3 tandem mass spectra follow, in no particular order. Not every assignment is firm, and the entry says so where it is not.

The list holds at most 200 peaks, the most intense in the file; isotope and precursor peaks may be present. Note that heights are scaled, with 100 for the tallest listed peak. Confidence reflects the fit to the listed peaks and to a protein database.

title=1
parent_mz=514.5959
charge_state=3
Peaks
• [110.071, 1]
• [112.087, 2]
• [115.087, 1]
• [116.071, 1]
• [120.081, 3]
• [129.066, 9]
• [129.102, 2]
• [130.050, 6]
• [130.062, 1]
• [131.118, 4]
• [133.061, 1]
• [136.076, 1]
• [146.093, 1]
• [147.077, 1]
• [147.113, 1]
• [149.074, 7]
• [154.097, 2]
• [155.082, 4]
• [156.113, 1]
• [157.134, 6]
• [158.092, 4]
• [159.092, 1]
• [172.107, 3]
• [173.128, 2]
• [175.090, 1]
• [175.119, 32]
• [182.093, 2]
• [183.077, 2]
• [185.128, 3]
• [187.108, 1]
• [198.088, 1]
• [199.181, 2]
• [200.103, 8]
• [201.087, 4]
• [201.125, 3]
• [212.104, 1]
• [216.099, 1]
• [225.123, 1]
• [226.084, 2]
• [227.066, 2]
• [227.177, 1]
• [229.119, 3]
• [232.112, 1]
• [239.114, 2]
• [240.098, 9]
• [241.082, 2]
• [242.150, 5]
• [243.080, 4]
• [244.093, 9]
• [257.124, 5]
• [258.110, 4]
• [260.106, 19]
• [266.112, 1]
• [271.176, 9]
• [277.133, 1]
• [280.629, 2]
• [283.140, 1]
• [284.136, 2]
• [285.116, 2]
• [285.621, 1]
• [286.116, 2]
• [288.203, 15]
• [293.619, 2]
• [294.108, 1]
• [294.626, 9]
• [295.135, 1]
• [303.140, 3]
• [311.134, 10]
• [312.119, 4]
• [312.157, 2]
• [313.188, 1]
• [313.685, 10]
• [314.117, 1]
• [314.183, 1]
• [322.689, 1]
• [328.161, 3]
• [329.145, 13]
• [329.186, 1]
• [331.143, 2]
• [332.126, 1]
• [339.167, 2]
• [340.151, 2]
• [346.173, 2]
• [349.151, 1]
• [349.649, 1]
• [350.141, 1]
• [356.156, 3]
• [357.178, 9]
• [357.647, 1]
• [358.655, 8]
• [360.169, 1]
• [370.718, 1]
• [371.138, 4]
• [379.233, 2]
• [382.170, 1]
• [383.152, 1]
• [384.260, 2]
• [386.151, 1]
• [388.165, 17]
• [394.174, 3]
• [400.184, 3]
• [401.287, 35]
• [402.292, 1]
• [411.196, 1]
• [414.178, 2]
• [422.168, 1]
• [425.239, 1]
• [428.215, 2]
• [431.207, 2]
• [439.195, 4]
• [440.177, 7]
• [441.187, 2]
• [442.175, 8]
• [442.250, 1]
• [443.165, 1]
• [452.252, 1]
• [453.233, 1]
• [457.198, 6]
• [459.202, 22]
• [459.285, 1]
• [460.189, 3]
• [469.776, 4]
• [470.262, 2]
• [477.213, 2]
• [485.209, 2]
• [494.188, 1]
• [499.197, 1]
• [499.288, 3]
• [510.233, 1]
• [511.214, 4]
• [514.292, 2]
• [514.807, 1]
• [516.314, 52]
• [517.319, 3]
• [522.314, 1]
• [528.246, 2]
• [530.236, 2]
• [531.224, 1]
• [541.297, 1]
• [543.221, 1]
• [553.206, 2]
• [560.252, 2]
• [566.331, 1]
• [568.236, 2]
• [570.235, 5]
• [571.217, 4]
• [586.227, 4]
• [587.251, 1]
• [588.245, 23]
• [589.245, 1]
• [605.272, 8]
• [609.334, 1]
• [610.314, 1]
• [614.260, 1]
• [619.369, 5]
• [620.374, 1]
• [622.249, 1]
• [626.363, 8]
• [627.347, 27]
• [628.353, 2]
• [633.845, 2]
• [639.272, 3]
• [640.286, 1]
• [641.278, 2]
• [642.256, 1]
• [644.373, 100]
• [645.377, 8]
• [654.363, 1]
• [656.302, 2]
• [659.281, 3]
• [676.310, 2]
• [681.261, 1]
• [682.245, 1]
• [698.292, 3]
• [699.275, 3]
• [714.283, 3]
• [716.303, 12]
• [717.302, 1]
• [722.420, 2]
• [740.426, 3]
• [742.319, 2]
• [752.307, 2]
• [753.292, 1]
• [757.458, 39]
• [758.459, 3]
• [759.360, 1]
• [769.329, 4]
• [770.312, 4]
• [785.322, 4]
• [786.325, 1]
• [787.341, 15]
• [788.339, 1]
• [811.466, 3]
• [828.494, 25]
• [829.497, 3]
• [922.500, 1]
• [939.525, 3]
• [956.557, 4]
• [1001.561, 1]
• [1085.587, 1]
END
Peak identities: 112.087 is Imm-R-NH3, 155.082 is AE[-18.0106]-CO internal, 157.134 is AL-CO internal, 158.092 is y(1)-NH3, 172.107 is QA-CO internal, 175.119 is y(1), 183.077 is AE[-18.0106] internal, 185.128 is AL internal, 199.181 is IL-CO internal, 200.103 is QA internal, 201.125 is DI-CO internal, 212.104 is b(2)-CH4SO, 216.099 is QD-CO internal, 227.177 is IL internal, 229.119 is DI internal, 240.098 is E[-18.0106]Q internal, 242.150 is LQ internal, 244.093 is QD internal, 257.124 is QQ internal, 271.176 is y(2)-NH3, 288.203 is y(2), 311.134 is QAE[-18.0106] internal, 313.188 is QAL internal, 313.685 is y(5)-H2O 2+, 322.689 is y(5) 2+, 328.161 is QQA internal, 357.178 is LQD internal, 370.718 is y(6)-NH3 2+, 379.233 is y(6) 2+, 382.170 is AE[-18.0106]QA internal, 384.260 is y(3)-NH3, 386.151 is b(3)-H2O, 401.287 is y(3), 402.292 is y(3) 13C, 411.196 is b(4)-CH4SO, 428.215 is ALQD internal, 439.195 is QQAE[-18.0106] internal, 469.776 is y(8)-H2O 2+, 470.262 is y(8)-NH3 2+, 499.288 is y(4)-NH3, 516.314 is y(4), 517.319 is y(4) 13C, 586.227 is b(5), 626.363 is y(5)-H2O, 627.347 is y(5)-NH3, 628.353 is y(5)-NH3 13C, 633.845 is y(11) 2+, 644.373 is y(5), 645.377 is y(5) 13C, 714.283 is b(6), 740.426 is y(6)-NH3, 757.458 is y(6), 758.459 is y(6) 13C, 785.322 is b(7), 786.325 is b(7) 13C, 811.466 is y(7)-NH3, 828.494 is y(7), 829.497 is y(7) 13C, 939.525 is y(8)-NH3, 956.557 is y(8)
First choice: M[+15.9949]QQAE[-18.0106]QALQDILR [very likely, 85%]

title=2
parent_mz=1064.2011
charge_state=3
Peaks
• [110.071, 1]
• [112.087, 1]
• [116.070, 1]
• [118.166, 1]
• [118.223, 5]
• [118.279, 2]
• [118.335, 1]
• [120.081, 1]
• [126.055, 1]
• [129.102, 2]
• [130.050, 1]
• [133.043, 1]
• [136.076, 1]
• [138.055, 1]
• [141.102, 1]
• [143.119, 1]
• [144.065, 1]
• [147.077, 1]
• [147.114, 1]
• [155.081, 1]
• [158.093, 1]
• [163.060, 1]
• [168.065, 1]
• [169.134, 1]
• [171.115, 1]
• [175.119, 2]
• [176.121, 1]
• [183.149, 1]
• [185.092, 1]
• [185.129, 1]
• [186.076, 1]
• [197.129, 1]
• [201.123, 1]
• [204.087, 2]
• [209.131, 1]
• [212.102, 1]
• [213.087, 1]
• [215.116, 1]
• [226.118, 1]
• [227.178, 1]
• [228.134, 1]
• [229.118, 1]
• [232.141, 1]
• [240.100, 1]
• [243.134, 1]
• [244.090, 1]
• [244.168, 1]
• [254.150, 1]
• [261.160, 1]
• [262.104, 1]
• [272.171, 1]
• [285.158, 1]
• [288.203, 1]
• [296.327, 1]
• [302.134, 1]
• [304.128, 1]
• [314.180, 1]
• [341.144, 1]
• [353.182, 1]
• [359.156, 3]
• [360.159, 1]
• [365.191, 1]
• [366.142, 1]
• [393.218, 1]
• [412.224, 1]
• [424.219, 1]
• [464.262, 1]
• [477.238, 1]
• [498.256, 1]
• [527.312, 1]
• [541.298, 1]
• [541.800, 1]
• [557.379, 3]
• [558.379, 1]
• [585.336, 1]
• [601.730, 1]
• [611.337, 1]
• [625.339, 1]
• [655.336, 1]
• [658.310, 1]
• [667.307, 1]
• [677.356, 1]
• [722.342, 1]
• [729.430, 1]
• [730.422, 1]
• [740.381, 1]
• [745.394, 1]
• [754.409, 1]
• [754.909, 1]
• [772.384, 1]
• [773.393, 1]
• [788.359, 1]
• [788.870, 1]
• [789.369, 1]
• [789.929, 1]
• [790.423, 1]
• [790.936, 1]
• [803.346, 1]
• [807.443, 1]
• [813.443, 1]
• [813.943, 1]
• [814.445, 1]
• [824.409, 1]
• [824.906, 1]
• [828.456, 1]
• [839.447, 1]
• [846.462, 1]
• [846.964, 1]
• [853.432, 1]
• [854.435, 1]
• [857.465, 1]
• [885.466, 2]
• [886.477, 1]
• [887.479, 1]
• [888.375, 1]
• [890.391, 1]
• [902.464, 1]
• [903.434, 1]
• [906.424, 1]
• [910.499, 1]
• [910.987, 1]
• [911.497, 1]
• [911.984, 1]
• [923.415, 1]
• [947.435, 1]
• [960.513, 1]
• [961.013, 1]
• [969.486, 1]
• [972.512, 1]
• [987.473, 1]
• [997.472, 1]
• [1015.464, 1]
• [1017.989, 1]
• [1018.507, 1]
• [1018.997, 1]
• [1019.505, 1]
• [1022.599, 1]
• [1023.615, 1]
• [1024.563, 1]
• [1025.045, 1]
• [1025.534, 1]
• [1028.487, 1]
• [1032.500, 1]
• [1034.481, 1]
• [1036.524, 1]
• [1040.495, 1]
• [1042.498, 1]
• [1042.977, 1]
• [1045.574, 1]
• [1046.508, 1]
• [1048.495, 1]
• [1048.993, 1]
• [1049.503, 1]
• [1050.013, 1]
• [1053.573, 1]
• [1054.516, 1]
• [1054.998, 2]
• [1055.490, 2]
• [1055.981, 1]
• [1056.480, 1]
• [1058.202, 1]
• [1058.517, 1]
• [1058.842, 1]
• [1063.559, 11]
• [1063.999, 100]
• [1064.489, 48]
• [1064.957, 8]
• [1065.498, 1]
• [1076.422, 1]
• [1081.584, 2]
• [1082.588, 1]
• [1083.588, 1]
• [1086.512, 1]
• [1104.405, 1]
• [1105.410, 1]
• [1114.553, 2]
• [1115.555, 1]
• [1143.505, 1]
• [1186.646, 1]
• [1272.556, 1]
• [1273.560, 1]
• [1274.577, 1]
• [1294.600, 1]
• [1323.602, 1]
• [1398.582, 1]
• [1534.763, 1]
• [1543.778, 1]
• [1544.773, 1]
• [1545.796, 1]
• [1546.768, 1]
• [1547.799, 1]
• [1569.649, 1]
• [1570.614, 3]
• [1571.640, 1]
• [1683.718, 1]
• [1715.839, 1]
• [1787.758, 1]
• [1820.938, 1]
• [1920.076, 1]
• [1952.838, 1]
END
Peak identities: 110.071 is Imm-H, 130.050 is y(1)-NH3, 133.043 is Imm-C(cam), 147.077 is y(1), 228.134 is b(2), 244.090 is y(2)-H2O, 254.150 is GPV internal, 262.104 is y(2), 285.158 is VQG internal, 302.134 is TEA internal, 341.144 is y(3)-H2O, 359.156 is y(3), 360.159 is y(3) 13C, 365.191 is b(3), 464.262 is b(4), 498.256 is PVTEA internal, 541.298 is b(9) 2+, 541.800 is b(9) 2+ 13C, 611.337 is PVTEAL internal, 745.394 is b(13)-H2O 2+, 754.409 is b(13) 2+, 754.909 is b(13) 2+ 13C, 772.384 is b(6), 773.393 is b(6) 13C, 789.929 is b(14) 2+, 803.346 is y(7), 846.462 is b(15) 2+, 846.964 is b(15) 2+ 13C, 885.466 is b(7), 886.477 is b(7) 13C, 887.479 is b(7) 13C2, 902.464 is b(16)-NH3 2+, 910.987 is b(16) 2+, 911.497 is b(16) 2+ 13C, 960.513 is b(17) 2+, 961.013 is b(17) 2+ 13C, 1024.563 is b(18) 2+, 1058.202 is precursor-H2O 3+, 1058.517 is precursor-NH3 3+, 1058.842 is precursor-NH3 3+ 13C, 1081.584 is b(9), 1082.588 is b(9) 13C, 1083.588 is b(9) 13C2, 1143.505 is y(11), 1820.938 is b(16)
First choice: NIHVNH[+57.0215]IPVPVTEALEVQGPVSLNGC[+57.0215]PDQ [long shot, 20%]; else NIH[+57.0215]VNHIPVPVTEALEVQGPVSLNGC[+57.0215]PDQ [long shot, 20%]

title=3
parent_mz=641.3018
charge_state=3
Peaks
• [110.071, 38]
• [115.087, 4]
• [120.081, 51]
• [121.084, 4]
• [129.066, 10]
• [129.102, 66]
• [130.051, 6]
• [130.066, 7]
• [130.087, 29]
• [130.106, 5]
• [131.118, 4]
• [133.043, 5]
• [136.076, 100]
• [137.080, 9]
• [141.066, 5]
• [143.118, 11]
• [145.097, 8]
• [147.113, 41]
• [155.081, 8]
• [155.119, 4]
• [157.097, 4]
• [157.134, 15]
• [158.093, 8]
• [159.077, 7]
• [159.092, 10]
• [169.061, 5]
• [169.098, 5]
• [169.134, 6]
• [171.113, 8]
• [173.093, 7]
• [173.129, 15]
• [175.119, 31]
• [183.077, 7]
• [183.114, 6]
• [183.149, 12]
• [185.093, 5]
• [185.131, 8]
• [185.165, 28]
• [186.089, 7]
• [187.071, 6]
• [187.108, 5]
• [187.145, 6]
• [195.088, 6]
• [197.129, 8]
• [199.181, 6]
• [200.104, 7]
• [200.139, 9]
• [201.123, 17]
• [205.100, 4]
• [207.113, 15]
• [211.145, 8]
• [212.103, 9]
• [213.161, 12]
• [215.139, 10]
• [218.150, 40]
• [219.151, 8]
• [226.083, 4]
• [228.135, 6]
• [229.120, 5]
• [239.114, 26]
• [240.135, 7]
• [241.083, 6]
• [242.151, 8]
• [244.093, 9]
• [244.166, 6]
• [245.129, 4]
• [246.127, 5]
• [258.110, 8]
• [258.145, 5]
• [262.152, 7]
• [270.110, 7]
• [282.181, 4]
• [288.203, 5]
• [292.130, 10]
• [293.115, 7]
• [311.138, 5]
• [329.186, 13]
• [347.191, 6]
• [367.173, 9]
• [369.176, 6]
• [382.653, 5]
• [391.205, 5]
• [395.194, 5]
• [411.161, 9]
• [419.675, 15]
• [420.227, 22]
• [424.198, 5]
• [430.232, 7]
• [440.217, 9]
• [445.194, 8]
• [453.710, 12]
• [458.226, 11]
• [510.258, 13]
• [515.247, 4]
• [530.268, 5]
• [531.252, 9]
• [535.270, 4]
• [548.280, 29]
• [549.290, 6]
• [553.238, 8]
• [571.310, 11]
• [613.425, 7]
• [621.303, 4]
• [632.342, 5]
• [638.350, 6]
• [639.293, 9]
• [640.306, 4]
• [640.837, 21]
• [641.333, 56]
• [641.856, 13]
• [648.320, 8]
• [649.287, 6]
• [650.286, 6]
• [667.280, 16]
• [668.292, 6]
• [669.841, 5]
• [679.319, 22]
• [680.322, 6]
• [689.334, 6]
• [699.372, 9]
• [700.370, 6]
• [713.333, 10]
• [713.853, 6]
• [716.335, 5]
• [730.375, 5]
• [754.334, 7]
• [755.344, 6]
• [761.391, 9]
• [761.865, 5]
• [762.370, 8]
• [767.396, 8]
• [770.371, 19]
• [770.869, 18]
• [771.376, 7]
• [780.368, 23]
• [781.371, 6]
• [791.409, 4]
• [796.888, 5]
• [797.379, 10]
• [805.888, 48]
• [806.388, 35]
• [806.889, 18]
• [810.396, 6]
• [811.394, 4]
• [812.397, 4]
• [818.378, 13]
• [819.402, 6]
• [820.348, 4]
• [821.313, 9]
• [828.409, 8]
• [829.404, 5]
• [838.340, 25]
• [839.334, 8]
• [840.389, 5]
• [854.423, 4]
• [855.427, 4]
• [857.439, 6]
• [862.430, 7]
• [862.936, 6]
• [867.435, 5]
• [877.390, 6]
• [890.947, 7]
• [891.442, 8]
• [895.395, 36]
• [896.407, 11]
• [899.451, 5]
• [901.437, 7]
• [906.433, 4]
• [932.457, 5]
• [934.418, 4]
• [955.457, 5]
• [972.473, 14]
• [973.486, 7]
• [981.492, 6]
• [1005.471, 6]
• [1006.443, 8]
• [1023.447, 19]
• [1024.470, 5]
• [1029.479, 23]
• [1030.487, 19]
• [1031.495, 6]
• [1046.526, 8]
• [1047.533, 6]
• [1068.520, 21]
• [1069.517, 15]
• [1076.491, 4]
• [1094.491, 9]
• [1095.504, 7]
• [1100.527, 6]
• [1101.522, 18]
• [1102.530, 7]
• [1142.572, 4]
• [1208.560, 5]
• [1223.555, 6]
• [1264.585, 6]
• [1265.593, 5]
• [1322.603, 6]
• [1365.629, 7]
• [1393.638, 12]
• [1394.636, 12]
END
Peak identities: 158.093 is y(1)-NH3, 159.077 is a(2), 169.061 is b(2)-H2O, 175.119 is y(1), 187.071 is b(2), 240.135 is GTV-H2O internal, 258.145 is GTV internal, 262.152 is y(2), 270.110 is b(3)-H2O, 369.176 is b(4)-H2O, 430.232 is a(5), 440.217 is b(5)-H2O, 458.226 is b(5), 530.268 is y(5)-H2O, 531.252 is y(5)-NH3, 548.280 is y(5), 571.310 is b(6), 679.319 is y(6), 680.322 is y(6) 13C, 699.372 is b(7), 700.370 is b(7) 13C, 780.368 is y(7), 781.371 is y(7) 13C, 810.396 is b(8)-H2O, 811.394 is b(8)-H2O 13C, 812.397 is b(8)-H2O 13C2, 828.409 is b(8), 877.390 is y(8)-H2O, 895.395 is y(8), 899.451 is b(9), 1023.447 is y(9), 1094.491 is y(10), 1095.504 is y(10) 13C
First choice: Q[+0.9840]GTVALQEAQDTMQGTSR [very likely, 95%]

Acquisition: The sample comes from Homo sapiens. Protein cleavage by trypsin. The instrument was Q Exactive HF.